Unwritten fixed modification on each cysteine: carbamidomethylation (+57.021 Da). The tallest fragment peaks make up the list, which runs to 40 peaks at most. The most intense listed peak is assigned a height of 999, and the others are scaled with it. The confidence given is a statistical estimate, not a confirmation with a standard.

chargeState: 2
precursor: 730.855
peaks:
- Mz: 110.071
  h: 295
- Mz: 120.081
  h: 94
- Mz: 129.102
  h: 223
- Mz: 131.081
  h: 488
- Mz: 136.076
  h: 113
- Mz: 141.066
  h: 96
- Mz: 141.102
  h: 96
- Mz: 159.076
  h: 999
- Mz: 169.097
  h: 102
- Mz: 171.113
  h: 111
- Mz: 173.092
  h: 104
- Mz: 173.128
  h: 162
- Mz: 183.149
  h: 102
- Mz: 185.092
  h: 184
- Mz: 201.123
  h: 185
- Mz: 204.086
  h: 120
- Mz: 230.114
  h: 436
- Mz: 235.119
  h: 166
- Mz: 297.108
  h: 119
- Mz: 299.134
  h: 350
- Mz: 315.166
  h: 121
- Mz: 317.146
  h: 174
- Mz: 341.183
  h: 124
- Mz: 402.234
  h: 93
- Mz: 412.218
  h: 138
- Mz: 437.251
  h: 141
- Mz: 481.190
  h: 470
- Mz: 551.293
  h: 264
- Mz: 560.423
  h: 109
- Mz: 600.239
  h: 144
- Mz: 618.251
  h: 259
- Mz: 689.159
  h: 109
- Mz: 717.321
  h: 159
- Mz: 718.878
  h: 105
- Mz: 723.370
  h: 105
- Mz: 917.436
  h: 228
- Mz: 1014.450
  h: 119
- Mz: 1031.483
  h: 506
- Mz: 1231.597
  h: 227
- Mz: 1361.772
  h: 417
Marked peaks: -
Best hit: unknown

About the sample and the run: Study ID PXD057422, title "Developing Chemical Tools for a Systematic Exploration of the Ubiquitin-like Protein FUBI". Sampled organism(s): Homo sapiens. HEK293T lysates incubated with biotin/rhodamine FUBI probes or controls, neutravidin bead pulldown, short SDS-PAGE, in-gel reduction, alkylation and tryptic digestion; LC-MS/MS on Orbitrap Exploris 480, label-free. Sample conditions: strain: HEK293T; material: cell lysate pulldown; extract: neutravidin affinity pulldown. The peptides come from proteins digested with trypsin. Spectra from Orbitrap Exploris 480. These are deconvoluted peaks, so an ion of higher charge, the precursor included, can appear at its 1+ m/z.